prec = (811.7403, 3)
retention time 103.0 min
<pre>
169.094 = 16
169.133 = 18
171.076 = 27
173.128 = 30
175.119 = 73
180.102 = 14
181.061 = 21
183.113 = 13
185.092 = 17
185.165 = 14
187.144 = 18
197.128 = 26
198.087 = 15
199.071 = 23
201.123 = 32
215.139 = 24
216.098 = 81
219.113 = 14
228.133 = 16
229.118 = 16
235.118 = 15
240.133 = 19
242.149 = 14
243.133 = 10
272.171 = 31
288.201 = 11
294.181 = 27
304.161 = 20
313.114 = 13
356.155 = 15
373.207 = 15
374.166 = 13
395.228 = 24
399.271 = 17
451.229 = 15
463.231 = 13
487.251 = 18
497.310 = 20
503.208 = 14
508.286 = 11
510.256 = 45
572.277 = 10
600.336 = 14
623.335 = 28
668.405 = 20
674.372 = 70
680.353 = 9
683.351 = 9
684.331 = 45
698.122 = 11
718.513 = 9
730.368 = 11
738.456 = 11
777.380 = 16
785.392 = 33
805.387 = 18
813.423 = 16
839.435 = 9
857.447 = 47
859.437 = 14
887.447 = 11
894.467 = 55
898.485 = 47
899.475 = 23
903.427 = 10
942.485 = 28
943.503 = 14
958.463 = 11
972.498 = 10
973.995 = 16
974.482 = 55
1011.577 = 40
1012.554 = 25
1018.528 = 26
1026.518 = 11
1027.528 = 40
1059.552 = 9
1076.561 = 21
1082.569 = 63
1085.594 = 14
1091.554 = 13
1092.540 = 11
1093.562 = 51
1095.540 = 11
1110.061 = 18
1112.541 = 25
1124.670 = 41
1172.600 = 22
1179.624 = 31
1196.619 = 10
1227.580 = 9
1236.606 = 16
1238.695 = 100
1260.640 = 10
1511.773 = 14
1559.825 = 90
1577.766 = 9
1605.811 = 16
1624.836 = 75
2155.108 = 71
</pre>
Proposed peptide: TNTGITIIRDETM[Oxidation]NPHIDTFK
Confidence: 90%
Modified residues: oxidation on M13; Elemental formula: C104H169N29O36S; Calculated mass: 2432.2006 Da; Cleavages seen: 9 of 20; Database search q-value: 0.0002; Observed mass: 2432.199 Da; Order not shown by the fragments: T1-N2, T3-G4, T6-D10, E11-N14, P15-H16, F20-K21
Peak identities:
ion	m/z
b2-H2O	198.087
b2-NH3	199.071
b2	216.098
y2	294.181
b4-H2O	356.155
b4	374.166
y3	395.228
b5	487.251
y4	510.256
y5	623.335
y7-H2O	839.435
y7	857.447
b10	1085.594
b11-H2O	1196.619

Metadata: Species sampled: Schistosoma mansoni. The protease used was trypsin.